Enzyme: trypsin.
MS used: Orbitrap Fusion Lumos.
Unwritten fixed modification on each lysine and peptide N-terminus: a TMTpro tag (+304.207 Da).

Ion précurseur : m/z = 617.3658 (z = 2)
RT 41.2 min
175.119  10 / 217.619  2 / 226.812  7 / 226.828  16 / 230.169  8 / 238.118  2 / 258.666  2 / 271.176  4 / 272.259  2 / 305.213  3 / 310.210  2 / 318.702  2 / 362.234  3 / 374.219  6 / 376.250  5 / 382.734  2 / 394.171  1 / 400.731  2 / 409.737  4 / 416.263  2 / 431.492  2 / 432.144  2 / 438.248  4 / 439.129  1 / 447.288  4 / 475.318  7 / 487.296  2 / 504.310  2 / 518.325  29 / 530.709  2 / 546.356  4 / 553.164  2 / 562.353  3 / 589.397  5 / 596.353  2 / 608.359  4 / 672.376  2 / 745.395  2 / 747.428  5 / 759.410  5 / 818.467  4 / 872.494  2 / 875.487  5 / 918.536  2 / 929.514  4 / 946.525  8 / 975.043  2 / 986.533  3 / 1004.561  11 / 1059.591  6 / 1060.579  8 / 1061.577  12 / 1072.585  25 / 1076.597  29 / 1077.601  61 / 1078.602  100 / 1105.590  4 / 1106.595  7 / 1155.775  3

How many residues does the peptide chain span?
10 residues long.

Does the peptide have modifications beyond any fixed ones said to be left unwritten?
The answer is no.

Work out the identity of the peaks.
* 175.119 = y1 +R
* 416.263 = y4 +GAI
* 487.296 = y5 +A
* 672.376 = y7 +GQ
* 759.410 = y8 +S
* 872.494 = y9 +I
* 362.234 = b1 +G
* 475.318 = b2 +I
* 562.353 = b3 +S
* 747.428 = b5 +GQ
* 818.467 = b6 +A
* 875.487 = b7 +G
* 946.525 = b8 +A
* 271.176 = y2-NH3
* 918.536 = a8
* 608.359 = precursor-H2O++
* 305.213 = tag ion

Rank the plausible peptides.
1. GISGQAGAIR	0.99

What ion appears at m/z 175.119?
mz=175.119; ion=y1; description=the last residue (R), charge 1+

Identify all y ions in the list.
y1, y4, y5, y7, y8 and y9.

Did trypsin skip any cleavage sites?
No missed cleavages.

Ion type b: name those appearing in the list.
b1, b2, b3, b5, b6, b7 and b8.